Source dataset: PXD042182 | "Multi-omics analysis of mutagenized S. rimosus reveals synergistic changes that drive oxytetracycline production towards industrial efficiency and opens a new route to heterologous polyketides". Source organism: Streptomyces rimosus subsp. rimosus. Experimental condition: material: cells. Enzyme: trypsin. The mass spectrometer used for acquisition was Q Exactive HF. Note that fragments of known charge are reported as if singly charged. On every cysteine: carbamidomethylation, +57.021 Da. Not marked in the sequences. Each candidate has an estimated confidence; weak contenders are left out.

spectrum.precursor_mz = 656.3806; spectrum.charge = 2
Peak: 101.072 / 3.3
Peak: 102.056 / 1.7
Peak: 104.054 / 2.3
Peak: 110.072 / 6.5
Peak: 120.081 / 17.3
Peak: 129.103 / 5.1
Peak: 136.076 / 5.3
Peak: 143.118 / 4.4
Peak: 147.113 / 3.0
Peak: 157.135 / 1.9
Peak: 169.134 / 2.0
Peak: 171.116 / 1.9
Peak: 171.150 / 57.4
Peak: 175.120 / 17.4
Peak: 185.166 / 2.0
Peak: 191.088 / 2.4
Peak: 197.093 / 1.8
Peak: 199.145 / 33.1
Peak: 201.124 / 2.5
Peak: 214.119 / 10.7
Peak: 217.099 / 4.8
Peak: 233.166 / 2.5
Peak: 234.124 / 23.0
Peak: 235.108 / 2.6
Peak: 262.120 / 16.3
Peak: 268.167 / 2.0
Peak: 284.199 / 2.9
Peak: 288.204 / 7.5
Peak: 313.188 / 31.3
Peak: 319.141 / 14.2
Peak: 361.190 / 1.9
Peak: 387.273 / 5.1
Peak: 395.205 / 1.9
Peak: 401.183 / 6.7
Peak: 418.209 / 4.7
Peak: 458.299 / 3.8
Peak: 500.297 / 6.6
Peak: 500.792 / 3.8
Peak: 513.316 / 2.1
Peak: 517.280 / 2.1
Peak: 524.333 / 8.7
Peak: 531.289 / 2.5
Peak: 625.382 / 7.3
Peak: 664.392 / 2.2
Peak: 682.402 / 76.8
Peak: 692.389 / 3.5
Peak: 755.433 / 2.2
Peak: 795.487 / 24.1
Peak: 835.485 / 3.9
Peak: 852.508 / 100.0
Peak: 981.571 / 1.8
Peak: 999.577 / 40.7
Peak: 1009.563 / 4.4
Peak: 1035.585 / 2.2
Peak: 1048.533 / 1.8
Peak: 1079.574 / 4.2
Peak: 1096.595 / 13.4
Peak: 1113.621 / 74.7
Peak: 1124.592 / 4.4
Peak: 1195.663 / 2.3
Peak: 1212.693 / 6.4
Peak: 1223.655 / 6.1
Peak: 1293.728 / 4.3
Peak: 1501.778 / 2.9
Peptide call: VVNFGIGTHVLR
Match confidence: 0.99
Modified residues: none
Elemental formula: C60H98N18O15
Calculated monoisotopic mass: 1310.7459 Da
Mass error: +0.6 ppm
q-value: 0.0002
From protein: Methoxymalonate biosynthesis protein (SRIMR7_12715, A0ABY3YZ74)
Order not shown by the fragments: none
What each peak is: 175.120 y1, 288.204 y2, 387.273 y3, 524.333 y4, 625.382 y5, 682.402 y6, 795.487 y7, 852.508 y8, 999.577 y9, 500.297 y9 2+, 1113.621 y10, 1212.693 y11, 199.145 b2, 313.188 b3, 517.280 b5, 664.392 y6-H2O, 835.485 y8-NH3, 981.571 y9-H2O, 1096.595 y10-NH3, 1195.663 y11-NH3, 171.150 a2, 214.119 internal VN, 234.124 internal NF-CO, 262.120 internal NF, 319.141 internal NFG, 361.190 internal VNF, 395.205 internal GTHV, 418.209 internal VNFG, 110.072 Imm-H, 120.081 Imm-F